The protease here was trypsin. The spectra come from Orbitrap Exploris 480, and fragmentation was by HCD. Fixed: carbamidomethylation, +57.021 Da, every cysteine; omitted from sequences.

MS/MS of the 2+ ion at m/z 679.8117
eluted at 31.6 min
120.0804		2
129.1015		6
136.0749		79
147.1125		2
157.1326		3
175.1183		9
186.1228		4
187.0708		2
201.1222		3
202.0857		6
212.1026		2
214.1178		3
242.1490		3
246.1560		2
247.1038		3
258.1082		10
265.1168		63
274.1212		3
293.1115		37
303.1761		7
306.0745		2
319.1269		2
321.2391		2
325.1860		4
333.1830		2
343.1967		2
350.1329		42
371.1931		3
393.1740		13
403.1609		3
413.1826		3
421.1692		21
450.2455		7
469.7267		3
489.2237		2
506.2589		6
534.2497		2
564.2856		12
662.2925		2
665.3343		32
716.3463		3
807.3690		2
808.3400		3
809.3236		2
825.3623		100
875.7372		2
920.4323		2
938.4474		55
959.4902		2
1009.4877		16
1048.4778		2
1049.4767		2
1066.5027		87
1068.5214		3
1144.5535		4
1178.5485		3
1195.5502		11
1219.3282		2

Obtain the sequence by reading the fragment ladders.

Charge 2+ and m/z 679.8117 put the neutral mass of the precursor at 1357.609 Da.

y ladder, starting at 19.018 for water plus a proton, read from the C-terminus:
y1 175.1183: +156.1005 = R
y2 246.1560: +71.0377 = A
y3 303.1761: +57.0201 = G
y4 450.2455: +147.0694 = F
y5 564.2856: +114.0401 = N
y6 665.3343: +101.0487 = T
y7 825.3623: +160.0280 = C(+57.02)
y8 938.4474: +113.0851 = L/I
y9 1009.4877: +71.0403 = A
y10 1066.5027: +57.0150 = G
y11 1195.5502: +129.0475 = E
From the last y ion to the whole peptide (MH+): 163.07 = Y

b ladder (N-terminus first), start = proton (1.007):
b2 293.1115: +292.1042 = a gap that fits E + Y (order open)
b3 350.1329: +57.0214 = G
b4 421.1692: +71.0363 = A
b5 534.2497: +113.0805 = L/I

It matches YEGAICTNFGAR, which is 1357.608 Da by calculation. The mass differences alone cannot distinguish L from I.

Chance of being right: 0.99
Identified fragments: 175.1183 y1, 246.1560 y2, 303.1761 y3, 450.2455 y4, 564.2856 y5, 665.3343 y6, 825.3623 y7, 413.1826 y7 2+, 938.4474 y8, 469.7267 y8 2+, 1009.4877 y9, 1066.5027 y10, 1195.5502 y11, 293.1115 b2, 350.1329 b3, 421.1692 b4, 534.2497 b5, 808.3400 y7-NH3, 920.4323 y8-H2O, 1049.4767 y10-NH3, 403.1609 b4-H2O, 265.1168 a2, 393.1740 a4, 506.2589 a5, 187.0708 EG internal, 242.1490 GAI internal, 258.1082 EGA internal, 274.1212 IC internal, 371.1931 EGAI internal, 120.0804 immonium F, 136.0749 immonium Y